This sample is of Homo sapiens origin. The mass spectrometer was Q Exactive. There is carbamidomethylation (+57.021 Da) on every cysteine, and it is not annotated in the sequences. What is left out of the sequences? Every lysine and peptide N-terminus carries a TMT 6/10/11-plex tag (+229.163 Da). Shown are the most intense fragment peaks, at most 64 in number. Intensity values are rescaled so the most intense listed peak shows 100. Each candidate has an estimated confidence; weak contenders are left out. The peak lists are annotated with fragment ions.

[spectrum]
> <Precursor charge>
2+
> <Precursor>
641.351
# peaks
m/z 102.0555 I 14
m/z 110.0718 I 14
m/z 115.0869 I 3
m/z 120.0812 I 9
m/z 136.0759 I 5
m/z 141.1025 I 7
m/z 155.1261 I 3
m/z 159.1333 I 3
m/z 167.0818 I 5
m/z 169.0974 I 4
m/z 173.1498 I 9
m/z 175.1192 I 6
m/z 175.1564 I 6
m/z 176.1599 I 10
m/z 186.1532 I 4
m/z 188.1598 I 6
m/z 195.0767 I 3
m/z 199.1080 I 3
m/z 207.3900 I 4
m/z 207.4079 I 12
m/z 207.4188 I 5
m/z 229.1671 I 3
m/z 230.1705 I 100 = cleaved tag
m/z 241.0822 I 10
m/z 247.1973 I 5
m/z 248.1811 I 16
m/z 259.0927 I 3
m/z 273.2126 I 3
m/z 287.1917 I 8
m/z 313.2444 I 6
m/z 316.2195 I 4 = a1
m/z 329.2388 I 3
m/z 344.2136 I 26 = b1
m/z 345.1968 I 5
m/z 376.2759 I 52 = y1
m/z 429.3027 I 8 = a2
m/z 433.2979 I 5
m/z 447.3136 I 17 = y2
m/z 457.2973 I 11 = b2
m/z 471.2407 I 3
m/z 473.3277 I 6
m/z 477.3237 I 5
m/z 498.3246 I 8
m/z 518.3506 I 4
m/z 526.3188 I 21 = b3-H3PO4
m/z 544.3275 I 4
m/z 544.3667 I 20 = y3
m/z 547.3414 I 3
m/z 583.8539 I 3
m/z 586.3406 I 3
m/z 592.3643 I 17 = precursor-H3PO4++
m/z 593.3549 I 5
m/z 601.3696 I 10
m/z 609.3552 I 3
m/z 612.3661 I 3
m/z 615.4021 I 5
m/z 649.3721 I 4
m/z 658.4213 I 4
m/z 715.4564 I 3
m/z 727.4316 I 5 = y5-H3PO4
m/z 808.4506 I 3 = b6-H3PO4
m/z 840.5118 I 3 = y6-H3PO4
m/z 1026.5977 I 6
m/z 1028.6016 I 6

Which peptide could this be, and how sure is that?
1. NLS[Phospho]NPAK [99%]

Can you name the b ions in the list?
b1 and b2.

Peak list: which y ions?
y1, y2 and y3.

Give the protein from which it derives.
U4/U6 small nuclear ribonucleoprotein Prp3 (PRPF3, O43395), residues 550 to 556.